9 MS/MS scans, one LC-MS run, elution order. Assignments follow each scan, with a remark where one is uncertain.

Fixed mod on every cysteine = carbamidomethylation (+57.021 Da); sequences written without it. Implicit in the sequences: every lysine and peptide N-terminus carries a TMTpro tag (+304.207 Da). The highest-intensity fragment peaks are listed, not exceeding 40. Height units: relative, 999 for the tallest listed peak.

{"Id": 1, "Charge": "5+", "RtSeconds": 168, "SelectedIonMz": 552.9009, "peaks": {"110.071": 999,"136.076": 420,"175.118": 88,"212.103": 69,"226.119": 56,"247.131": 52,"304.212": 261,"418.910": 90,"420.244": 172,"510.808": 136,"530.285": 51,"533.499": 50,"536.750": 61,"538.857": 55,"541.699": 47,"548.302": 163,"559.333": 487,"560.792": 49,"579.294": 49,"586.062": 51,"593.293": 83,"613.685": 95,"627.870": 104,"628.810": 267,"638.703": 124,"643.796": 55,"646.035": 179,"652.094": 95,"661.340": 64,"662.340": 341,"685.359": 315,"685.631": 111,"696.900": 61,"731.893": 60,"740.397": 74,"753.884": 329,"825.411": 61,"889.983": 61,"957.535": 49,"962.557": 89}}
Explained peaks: no assignments
Putative IDs: no peptide assigned

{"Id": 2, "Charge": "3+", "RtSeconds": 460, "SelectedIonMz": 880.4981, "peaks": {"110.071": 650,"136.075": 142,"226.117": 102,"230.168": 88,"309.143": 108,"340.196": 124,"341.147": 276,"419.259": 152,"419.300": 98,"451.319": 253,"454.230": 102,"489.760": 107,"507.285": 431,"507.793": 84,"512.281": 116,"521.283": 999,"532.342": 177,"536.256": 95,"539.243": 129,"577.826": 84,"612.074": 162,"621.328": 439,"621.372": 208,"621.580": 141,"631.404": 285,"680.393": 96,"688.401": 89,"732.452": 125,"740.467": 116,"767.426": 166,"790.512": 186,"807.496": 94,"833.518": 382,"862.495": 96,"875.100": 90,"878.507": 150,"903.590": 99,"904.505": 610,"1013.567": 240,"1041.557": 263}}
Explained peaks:
* 110.071 = immonium H
* 226.117 = internal-PQ
* 341.147 = internal-PQD
* 419.259 = b1
* 451.319 = y1
* 454.230 = internal-PQDL
* 512.281 = b7-H2O++
* 521.283 = b7++
* 532.342 = b2
* 539.243 = internal-PTPQD
* 577.826 = b8++
* 631.404 = b3
* 732.452 = b4
* 833.518 = y4
* 904.505 = b6
* 1013.567 = a7
* 1041.557 = b7
Putative IDs:
- NLVTGDHIPTPQDLPQ(+0.98)RK isolated at M+1 (uncertain)

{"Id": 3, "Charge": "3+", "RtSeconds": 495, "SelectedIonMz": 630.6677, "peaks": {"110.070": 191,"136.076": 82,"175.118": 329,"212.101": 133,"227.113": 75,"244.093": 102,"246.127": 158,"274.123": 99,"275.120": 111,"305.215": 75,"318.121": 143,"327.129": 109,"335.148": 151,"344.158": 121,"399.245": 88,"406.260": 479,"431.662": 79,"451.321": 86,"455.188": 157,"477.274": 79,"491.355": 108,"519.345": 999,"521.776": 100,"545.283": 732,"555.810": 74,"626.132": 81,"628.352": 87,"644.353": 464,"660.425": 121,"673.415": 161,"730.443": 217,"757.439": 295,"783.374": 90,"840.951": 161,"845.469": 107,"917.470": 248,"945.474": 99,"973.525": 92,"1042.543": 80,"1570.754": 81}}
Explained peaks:
* 175.118 = y1
* 212.101 = internal-PGG
* 244.093 = internal-N(+0.98)Q
* 246.127 = internal-CI-CO
* 274.123 = internal-CI
* 305.215 = whole tag
* 318.121 = y2-NH3
* 327.129 = internal-PGGN(+0.98)
* 335.148 = y2
* 406.260 = b1
* 455.188 = internal-PGGN(+0.98)Q
* 491.355 = a2
* 519.345 = b2
* 545.283 = y4
* 644.353 = y5
* 673.415 = b4
* 730.443 = b5
* 757.439 = y6
* 845.469 = b6
* 917.470 = y7
* 973.525 = b7
Putative IDs:
- TLPGGN(+0.98)QCIVPICR (secure)
Theoretical neutral mass: 1888.9824 Da
Precursor mass error: -0.6 ppm
Intensity explained: 74%
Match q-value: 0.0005

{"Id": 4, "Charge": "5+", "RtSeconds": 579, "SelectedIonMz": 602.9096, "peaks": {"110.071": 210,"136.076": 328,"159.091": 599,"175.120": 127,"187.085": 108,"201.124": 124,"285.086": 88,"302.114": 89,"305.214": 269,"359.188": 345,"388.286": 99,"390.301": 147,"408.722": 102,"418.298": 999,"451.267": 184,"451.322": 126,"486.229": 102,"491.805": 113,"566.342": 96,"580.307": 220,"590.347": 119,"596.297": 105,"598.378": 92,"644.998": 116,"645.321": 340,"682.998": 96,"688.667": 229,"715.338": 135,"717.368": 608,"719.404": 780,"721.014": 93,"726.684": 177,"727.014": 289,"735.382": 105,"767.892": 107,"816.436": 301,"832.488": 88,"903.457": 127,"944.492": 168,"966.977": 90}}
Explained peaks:
* 110.071 = immonium H
* 136.076 = immonium Y
* 159.091 = immonium W
* 175.120 = y1
* 302.114 = internal-WD
* 305.214 = whole tag
* 359.188 = y5++
* 390.301 = a1
* 408.722 = y6++
* 418.298 = b1
* 451.267 = y3
* 580.307 = y4
* 596.297 = y9-NH3++
* 688.667 = y16+++
* 717.368 = y5
* 719.404 = b3
* 726.684 = y17+++
* 727.014 = y17+++ isotope
* 816.436 = y6
* 832.488 = b4
* 944.492 = y7
* 966.977 = y15++
Putative IDs:
- IWDLNMENRPVETYQVHEYLR isolated at M+1 (secure)
Theoretical neutral mass: 3008.5139 Da
Intensity explained: 75%
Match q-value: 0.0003

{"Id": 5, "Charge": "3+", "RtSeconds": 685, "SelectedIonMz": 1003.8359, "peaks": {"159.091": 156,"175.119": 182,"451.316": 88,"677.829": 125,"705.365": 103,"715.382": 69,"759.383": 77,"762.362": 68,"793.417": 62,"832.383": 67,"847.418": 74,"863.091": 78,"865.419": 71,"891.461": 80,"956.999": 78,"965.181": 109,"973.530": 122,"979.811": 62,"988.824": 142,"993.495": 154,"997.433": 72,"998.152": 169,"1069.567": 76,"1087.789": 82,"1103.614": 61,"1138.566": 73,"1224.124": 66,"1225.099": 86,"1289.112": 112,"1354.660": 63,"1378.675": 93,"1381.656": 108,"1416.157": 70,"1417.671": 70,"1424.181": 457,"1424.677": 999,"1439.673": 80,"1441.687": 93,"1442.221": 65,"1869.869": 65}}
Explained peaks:
* 159.091 = immonium W
* 175.119 = y1
* 705.365 = y6
* 891.461 = b6
* 1103.614 = b8
Putative IDs:
- GAQACVLVFSTTDRESFEAVSSWR isolated at M+2 (uncertain)

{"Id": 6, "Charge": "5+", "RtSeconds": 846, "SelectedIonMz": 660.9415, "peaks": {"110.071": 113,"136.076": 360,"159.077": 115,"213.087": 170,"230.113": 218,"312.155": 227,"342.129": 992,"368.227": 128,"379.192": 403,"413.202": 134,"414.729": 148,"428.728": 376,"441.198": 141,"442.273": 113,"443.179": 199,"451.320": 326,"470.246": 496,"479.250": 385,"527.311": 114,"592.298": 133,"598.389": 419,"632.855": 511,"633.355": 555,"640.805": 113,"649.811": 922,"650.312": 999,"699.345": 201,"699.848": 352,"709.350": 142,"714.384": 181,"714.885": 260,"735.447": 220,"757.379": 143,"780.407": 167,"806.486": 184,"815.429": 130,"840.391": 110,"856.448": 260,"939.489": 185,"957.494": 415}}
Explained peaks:
* 110.071 = immonium H
* 136.076 = immonium Y
* 159.077 = internal-SA
* 213.087 = internal-PD
* 230.113 = internal-SAA
* 312.155 = internal-PDV
* 342.129 = internal-PED
* 368.227 = y3++
* 379.192 = b4++
* 428.728 = b5++
* 441.198 = internal-PEDV
* 442.273 = b1
* 443.179 = internal-TPED
* 451.320 = y1
* 470.246 = b6-H2O++
* 479.250 = b6++
* 592.298 = b8++
* 598.389 = y2
* 632.855 = y8++
* 633.355 = y8++ isotope
* 640.805 = b9-H2O++
* 649.811 = b9++
* 650.312 = b9++ isotope
* 699.345 = b10++
* 699.848 = b10++ isotope
* 714.384 = y9++
* 714.885 = y9++ isotope
* 735.447 = y3
* 757.379 = b4
* 806.486 = y4
* 815.429 = y11++
* 856.448 = b5
* 939.489 = b6-H2O
* 957.494 = b6
Putative IDs:
- HGEEVTPEDVLSAAMYPDVFAHFK isolated at M+3 (secure)
Theoretical neutral mass: 3296.6673 Da
Intensity explained: 93%
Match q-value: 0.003

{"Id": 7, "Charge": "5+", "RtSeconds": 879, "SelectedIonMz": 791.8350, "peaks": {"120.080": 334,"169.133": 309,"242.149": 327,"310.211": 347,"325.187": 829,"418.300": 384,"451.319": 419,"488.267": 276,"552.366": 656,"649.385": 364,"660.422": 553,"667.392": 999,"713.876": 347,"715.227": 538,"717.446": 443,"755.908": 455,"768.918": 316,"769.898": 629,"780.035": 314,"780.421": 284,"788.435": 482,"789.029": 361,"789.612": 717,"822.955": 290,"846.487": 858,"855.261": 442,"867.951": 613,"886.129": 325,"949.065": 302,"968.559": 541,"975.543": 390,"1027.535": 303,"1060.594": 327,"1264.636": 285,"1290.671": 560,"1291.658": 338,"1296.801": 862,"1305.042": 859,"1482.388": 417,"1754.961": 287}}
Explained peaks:
* 120.080 = immonium F
* 310.211 = internal-IPV
* 325.187 = internal-PVQ
* 418.300 = b1
* 451.319 = y1
* 552.366 = y2
* 649.385 = y3-H2O
* 660.422 = b3
* 667.392 = y3
* 717.446 = b4
* 846.487 = b5
* 968.559 = y6
Putative IDs:
- LLEGEENRITIPVQTFSN(+0.98)LQIRETSLDTK isolated at M+1 (outside chance)
- LLEGEEN(+0.98)RITIPVQTFSNLQIRETSLDTK isolated at M+1 (outside chance)
- LLEGEENRITIPVQ(+0.98)TFSNLQIRETSLDTK isolated at M+1 (outside chance)
- LLEGEENRITIPVQTFSNLQ(+0.98)IRETSLDTK isolated at M+1 (outside chance)

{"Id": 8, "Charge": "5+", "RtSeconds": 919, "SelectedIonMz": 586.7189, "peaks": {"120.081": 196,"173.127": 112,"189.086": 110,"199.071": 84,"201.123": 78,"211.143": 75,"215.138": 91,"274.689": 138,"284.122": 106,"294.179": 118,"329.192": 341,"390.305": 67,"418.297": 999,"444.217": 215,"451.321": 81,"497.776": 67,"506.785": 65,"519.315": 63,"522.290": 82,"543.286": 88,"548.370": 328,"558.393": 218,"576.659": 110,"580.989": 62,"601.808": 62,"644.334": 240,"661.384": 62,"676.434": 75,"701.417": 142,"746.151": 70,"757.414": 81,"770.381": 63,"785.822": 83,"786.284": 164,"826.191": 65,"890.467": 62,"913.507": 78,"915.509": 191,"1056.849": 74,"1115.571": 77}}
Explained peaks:
* 173.127 = internal-SL-CO
* 189.086 = internal-TS
* 201.123 = internal-SL
* 211.143 = internal-PL
* 215.138 = internal-LT
* 284.122 = internal-PAD
* 329.192 = y3
* 390.305 = a1
* 418.297 = b1
* 444.217 = y4
* 543.286 = y5
* 558.393 = a3
* 601.808 = y12++
* 644.334 = y6
* 701.417 = b4
* 757.414 = y7
* 913.507 = y9
* 915.509 = b6
* 1115.571 = y11
Putative IDs:
- IPADVDPLTITSSLSSDGVLTVN(+0.98)GPR (probable)
Theoretical neutral mass: 2928.5616 Da
Precursor mass error: -1.2 ppm
Intensity explained: 61%
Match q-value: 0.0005

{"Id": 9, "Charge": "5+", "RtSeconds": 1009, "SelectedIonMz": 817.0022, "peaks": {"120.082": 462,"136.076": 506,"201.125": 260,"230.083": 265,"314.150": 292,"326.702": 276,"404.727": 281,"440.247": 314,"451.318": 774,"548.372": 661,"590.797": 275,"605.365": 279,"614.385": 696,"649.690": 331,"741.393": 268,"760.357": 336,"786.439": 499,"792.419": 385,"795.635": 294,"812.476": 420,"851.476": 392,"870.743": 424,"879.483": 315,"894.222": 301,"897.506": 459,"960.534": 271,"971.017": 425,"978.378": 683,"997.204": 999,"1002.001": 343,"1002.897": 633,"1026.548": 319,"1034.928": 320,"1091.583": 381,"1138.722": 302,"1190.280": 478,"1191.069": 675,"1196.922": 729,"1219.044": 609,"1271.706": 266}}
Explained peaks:
* 120.082 = immonium F
* 136.076 = immonium Y
* 451.318 = y1
* 590.797 = y10-H2O++
* 614.385 = y2
* 786.439 = y4
* 879.483 = b6-H2O
* 897.506 = b6
Putative IDs:
- LAYSSAMLSSAESSLDFSQSSSLLN(+0.98)GGSGPGGDYK isolated at M+1 (uncertain)

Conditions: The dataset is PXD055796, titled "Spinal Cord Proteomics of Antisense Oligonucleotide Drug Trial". The sample originates from Homo sapiens. Urea lysis, LysC/trypsin digestion, HLB desalting, TMT labelling with a pooled internal standard per batch, high-pH reversed-phase offline fractionation, nano C18 180-min gradient, data-dependent HCD MS/MS on Orbitrap Astral. Experimental condition: run type: fraction series; material: spinal cord tissue; extract: high-pH reversed-phase peptide fraction; fraction: 87. Peptides were generated by digestion with trypsin. Peptides were fragmented with HCD and the spectra were recorded on Orbitrap Astral.